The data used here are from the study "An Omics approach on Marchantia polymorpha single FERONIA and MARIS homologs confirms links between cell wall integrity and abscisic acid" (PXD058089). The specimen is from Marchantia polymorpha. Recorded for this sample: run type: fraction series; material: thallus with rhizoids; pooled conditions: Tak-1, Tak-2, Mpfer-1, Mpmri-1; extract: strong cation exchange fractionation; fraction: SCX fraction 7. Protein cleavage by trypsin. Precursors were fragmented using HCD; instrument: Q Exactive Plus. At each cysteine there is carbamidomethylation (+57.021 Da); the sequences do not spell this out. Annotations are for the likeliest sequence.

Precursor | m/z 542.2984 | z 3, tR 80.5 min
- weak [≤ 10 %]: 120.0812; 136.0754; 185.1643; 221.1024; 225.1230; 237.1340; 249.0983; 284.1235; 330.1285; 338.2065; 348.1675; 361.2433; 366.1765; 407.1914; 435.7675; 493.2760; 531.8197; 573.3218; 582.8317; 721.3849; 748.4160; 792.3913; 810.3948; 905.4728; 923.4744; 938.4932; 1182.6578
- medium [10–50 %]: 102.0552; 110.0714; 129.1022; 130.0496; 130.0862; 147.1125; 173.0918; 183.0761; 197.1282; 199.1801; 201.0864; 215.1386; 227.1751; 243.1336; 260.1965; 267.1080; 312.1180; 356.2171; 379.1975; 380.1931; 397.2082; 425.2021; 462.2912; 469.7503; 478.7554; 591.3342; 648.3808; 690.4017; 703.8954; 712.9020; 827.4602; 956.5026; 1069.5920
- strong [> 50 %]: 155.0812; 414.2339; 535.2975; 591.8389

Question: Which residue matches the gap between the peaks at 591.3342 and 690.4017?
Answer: Peak-to-peak difference 99.0675; matches valine (V), residue mass 99.0684.

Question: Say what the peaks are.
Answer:
102.0552: a1
110.0714: imm H
129.1022: y1-H2O
130.0862: y1-NH3
147.1125: y1
173.0918: a2
183.0761: b2-H2O
197.1282: internal-TL-H2O
199.1801: internal-LL-CO
201.0864: b2
215.1386: internal-TL
225.1230: internal-EL-H2O
227.1751: internal-LL
237.1340: internal-HV
243.1336: internal-EL
249.0983: internal-EH-H2O
260.1965: y2
267.1080: internal-EH
312.1180: b3-H2O
330.1285: b3
338.2065: internal-ELL-H2O
348.1675: internal-EHV-H2O
356.2171: internal-ELL
361.2433: y3
366.1765: internal-EHV
380.1931: internal-IEH
414.2339: y7++
425.2021: b4-H2O
462.2912: y4
469.7503: y8-H2O++
478.7554: y8++
493.2760: internal-LIEH
535.2975: y9++
573.3218: y5-H2O
582.8317: y10-H2O++
591.3342: y5
591.8389: y10++
648.3808: y11++
690.4017: y6
703.8954: y12-H2O++
712.9020: y12++
748.4160: y13++
827.4602: y7
938.4932: y8-H2O
956.5026: y8
1069.5920: y9

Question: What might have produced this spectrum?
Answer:
* EAELLIEHVETTLK: almost certain, 99%